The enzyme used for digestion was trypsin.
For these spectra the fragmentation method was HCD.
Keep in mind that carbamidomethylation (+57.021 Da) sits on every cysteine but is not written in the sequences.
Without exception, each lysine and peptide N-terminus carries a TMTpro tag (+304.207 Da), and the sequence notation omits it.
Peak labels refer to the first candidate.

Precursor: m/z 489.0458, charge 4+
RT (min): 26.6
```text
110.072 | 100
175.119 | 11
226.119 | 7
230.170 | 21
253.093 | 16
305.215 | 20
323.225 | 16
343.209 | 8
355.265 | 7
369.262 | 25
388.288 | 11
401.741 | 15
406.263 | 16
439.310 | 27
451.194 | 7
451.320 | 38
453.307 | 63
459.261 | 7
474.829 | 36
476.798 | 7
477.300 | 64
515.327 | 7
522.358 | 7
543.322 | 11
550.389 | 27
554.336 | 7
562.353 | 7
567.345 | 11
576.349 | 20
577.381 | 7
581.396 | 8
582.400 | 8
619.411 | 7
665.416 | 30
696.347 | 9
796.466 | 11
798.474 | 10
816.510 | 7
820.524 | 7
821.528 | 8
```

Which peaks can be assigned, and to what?
110.072 → immonium H
253.093 → int HD
305.215 → cleaved tag
401.741 → y4(2+)
406.263 → b1
451.194 → int DPTH
451.320 → y1
477.300 → b3(2+)
550.389 → y2
567.345 → b5-18(2+)
576.349 → b5(2+)
665.416 → y3

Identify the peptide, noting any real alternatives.
TKDPTHDVK [firm]

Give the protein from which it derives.
Cytoskeleton-associated protein 2 (CKAP2, Q8WWK9, Homo sapiens), residues 570 to 578.

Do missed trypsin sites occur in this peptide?
The peptide has 1, after K2.